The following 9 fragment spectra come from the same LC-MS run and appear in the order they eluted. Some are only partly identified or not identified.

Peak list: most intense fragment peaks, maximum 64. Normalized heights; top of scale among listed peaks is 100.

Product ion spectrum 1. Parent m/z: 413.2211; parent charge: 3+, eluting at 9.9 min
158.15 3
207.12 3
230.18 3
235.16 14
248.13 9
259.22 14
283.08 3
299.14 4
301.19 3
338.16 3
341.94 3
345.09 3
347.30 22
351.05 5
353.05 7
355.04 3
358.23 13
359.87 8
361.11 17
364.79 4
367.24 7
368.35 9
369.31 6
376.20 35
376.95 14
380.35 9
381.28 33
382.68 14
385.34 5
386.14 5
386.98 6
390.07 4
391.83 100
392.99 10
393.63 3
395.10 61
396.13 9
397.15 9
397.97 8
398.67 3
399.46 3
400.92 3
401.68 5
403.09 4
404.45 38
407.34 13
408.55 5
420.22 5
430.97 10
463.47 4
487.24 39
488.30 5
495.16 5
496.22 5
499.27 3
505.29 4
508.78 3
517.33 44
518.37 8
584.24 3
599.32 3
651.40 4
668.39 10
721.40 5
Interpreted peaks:
y4	420.22
y5 +P	517.33
y5++	259.22
y7++ +PH	376.20
b1 +(+229.16)-Q	358.23
b2 +E	487.24
b3 +P	584.24
b4 +H	721.40
b4++	361.11
precursor-H2O+++	407.34
b2 13C	488.30
y5 13C	518.37
Rank 1: (+229.16)-QEPHPGTSR
Conf.: 85%
Could also be: another sequence or form (15%)
PTMs: a TMT 6/10/11-plex tag on the N-terminus
Backbone bonds with an ion: 5 of 8
Stretches of unproven order: G6-R9

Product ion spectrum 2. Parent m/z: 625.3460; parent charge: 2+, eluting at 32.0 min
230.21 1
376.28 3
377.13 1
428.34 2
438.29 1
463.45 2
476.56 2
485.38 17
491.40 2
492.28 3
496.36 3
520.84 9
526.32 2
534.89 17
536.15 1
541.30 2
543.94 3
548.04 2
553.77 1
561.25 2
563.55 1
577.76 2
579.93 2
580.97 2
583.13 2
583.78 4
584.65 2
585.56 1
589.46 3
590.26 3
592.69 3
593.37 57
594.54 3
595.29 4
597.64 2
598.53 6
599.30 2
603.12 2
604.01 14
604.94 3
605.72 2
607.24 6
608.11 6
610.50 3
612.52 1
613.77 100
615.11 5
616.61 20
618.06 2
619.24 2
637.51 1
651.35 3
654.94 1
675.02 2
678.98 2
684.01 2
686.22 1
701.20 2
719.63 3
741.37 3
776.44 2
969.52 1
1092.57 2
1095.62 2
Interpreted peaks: -
Rank 1: none found

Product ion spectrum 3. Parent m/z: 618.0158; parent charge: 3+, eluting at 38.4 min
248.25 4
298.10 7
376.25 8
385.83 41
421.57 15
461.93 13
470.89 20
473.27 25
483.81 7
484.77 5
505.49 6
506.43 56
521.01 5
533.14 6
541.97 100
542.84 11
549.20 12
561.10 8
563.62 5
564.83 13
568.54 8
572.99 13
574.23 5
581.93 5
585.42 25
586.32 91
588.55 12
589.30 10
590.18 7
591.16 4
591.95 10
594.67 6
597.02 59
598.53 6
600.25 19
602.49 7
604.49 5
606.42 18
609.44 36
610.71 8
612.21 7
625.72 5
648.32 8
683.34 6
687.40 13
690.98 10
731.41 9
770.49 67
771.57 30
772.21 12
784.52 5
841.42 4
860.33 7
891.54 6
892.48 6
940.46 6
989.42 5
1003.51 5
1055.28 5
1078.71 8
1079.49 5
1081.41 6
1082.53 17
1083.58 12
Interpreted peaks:
y1 +K(+229.16)	376.25
y2 +P	473.27
y3 +E	602.49
y5 +PA	770.49
y5++	385.83
y6 +A	841.42
b5	597.02
b9	940.46
b9++	470.89
b10++ +A	506.43
b11 +A	1082.53
b11++	541.97
y3-NH3	585.42
b9-H2O++	461.93
y5 13C	771.57
b11 13C	1083.58
Rank 1: (+229.16)-GPAAAQGSAAAPAEPK(+229.16)
Conf.: 90%
Could also be: none
PTMs: a TMT 6/10/11-plex tag on the N-terminus and a TMT 6/10/11-plex tag on K16
Backbone bonds with an ion: 7 of 15
Stretches of unproven order: G1-A5, Q6-A9, P12-A13

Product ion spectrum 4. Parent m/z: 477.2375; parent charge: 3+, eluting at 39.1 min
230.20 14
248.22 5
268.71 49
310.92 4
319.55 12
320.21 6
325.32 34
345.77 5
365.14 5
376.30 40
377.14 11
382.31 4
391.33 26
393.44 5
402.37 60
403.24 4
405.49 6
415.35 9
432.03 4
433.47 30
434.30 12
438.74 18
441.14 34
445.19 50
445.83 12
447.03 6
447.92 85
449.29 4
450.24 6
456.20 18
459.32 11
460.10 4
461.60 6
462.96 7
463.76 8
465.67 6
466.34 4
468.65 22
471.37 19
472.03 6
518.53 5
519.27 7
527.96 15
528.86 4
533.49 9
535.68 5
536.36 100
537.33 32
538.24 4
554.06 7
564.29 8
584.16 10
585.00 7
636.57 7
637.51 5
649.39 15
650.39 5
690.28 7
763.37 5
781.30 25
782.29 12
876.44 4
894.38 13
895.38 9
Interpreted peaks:
y1 +K(+229.16)	376.30
y2 +C(+57.02)	536.36
y2++	268.71
y6++	456.20
b7	894.38
b7++	447.92
b8++ +C(+57.02)	527.96
b7-H2O++	438.74
precursor-H2O+++	471.37
y2 13C	537.33
b7 13C	895.38
Rank 1: (+229.16)-M(+15.99)AAC(+57.02)GGTC(+57.02)K(+229.16)
Conf.: 55%
Could also be: another sequence or form (45%)

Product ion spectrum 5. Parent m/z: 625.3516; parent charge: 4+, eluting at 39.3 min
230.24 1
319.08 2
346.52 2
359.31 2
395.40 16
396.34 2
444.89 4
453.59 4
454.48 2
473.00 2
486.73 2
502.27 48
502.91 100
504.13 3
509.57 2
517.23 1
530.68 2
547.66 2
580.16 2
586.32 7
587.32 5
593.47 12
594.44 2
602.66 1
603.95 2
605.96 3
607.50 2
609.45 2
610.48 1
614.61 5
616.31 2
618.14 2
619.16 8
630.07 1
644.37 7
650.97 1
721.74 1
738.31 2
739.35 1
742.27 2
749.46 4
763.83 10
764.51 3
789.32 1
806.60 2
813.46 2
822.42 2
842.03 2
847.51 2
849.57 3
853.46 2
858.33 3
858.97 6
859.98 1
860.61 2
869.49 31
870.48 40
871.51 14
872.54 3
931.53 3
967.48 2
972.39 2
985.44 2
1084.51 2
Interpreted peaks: -
Rank 1: unknown

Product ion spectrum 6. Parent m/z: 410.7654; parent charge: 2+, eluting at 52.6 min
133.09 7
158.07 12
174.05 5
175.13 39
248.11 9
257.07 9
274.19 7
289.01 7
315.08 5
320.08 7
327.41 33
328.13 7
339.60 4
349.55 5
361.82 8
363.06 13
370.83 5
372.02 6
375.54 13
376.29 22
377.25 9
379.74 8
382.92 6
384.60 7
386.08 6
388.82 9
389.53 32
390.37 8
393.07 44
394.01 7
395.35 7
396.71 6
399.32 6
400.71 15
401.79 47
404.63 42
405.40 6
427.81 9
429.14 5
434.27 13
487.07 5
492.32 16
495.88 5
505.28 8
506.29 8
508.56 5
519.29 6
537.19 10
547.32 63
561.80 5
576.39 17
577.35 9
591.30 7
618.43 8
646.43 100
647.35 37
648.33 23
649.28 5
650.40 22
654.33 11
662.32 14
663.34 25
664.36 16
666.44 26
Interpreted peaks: -
Rank 1: not identified

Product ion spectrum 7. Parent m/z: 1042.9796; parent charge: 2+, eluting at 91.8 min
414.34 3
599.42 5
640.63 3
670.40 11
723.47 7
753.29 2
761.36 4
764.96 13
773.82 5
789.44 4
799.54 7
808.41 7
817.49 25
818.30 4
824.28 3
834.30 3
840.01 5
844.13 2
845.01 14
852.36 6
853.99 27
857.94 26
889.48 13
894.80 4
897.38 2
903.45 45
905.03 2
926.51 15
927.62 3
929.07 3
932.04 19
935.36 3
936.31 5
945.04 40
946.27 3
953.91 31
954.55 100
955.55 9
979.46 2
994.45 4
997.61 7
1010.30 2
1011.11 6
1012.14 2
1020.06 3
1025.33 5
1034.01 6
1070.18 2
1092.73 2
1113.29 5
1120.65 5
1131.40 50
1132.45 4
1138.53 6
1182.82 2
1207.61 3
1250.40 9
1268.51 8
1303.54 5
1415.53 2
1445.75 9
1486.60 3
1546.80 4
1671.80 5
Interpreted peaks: -
Rank 1: no confident match

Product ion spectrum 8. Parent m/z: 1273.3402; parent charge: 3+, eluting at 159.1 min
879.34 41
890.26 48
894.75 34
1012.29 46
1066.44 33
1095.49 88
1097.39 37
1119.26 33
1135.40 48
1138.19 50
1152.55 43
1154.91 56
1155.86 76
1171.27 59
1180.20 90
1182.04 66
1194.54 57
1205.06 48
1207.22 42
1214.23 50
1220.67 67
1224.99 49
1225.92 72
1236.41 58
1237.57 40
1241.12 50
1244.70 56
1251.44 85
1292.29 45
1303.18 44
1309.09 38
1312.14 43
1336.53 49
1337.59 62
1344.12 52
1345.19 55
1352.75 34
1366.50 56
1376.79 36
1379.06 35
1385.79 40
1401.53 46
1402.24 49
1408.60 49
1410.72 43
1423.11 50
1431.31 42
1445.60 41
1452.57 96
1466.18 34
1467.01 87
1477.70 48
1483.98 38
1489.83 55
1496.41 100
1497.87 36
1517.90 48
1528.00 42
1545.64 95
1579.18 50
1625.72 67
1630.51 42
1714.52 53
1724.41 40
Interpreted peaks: -
Rank 1: unassigned

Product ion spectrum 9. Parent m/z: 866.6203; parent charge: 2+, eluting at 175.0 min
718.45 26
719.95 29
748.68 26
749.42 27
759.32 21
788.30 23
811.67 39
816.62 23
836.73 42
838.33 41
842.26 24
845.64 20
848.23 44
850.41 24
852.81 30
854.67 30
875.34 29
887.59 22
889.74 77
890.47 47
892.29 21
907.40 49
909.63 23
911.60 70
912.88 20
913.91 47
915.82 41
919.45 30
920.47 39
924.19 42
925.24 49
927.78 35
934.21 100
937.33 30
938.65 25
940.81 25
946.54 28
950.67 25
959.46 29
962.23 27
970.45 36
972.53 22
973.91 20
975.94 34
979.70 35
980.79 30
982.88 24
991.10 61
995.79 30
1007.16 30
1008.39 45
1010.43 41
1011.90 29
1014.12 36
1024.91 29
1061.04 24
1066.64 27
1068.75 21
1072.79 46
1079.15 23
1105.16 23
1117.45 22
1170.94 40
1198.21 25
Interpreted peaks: -
Rank 1: none found

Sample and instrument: Taxon: Homo sapiens. Digestion: trypsin. Recorded with CID fragmentation (instrument: Orbitrap Fusion Lumos). MS2 resolution: low (0.5 m/z tolerance).